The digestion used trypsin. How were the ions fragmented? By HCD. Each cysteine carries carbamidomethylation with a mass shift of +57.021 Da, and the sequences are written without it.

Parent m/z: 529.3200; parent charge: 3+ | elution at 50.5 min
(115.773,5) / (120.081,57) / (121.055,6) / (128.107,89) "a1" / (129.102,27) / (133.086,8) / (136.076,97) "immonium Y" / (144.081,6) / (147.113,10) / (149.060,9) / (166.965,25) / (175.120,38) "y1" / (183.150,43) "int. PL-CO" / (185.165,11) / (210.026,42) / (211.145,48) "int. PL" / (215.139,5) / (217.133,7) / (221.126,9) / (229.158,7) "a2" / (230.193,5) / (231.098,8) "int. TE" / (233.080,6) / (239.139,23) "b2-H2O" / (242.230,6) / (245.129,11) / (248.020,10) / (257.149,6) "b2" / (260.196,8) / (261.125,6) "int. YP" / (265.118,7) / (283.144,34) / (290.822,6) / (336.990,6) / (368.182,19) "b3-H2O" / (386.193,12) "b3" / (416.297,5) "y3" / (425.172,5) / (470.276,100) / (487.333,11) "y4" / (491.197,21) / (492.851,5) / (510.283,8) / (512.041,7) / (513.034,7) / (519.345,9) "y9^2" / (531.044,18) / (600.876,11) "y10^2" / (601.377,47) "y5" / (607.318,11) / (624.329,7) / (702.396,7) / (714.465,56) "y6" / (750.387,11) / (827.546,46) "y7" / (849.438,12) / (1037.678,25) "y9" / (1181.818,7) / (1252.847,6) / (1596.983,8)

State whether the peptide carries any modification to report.
Yes; acetylation on the N-terminus.

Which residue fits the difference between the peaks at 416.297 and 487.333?
For a gap of 71.036, the match is alanine (A), with residue mass 71.037.

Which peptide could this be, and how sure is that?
{"[Acetyl]-LTEYPLIINAIKR": 0.90}

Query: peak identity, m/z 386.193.
m/z 386.193 is b3: the first 3 residues (LTE), charge 1+.

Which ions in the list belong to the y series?
y1, y3, y4, y5, y6, y7, y9 and y10.

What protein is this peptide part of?
Probable C-mannosyltransferase DPY19L2 (DPY19L2, Q6NUT2), residues 178 to 190.

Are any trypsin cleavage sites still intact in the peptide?
Yes; the enzyme missed 1, after K12.